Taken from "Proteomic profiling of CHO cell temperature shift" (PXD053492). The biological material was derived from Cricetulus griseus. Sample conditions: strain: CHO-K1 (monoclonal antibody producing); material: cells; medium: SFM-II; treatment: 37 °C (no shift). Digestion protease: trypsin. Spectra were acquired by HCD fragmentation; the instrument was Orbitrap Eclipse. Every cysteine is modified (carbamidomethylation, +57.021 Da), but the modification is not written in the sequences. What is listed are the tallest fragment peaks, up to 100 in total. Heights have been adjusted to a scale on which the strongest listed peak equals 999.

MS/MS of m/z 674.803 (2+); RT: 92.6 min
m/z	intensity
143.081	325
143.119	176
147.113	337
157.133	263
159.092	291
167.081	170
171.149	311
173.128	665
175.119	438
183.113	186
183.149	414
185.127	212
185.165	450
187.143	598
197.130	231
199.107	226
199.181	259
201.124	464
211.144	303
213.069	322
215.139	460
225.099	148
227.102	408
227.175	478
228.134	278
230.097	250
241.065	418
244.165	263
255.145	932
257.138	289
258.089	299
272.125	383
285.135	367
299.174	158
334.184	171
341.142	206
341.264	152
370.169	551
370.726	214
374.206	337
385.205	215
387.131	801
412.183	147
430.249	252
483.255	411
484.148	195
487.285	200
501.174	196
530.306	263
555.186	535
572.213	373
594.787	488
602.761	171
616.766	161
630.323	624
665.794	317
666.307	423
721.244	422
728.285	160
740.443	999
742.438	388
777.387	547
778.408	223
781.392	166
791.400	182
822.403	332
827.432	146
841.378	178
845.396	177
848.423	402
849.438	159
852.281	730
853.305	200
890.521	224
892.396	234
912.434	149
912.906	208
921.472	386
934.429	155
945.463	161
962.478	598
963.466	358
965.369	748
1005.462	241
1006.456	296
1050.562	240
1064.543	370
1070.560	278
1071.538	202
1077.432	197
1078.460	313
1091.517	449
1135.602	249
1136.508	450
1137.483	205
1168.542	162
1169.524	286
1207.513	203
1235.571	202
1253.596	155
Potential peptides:
  CPENAFFLDHV - 0.99
Molecular formula: C61H85N15O18S
Share of listed intensity explained: 27%
Protein: Unconventional myosin-Ic (Myo1c, A0A8C2M4C8)
Protein positions: 802-812
Protein's organism: Cricetulus griseus
Measured neutral mass: 1347.591 Da
Peptide ends: one end was not made by the enzyme
Fragment matches:
y2	255.15
b3	387.13
y5	630.32
y8	962.48
y3	370.17
y6	777.39
b5-17	555.19
y10^2	594.79
y9	1091.52
y4	483.26
y7	848.42
b5	572.21
precursor-18^2	665.79
b2	258.09
a2	230.10
internal-PEN	341.14
b9-17	1077.43
b4	501.17
b4-17	484.15
y8-17	945.46
internal-PENA	412.18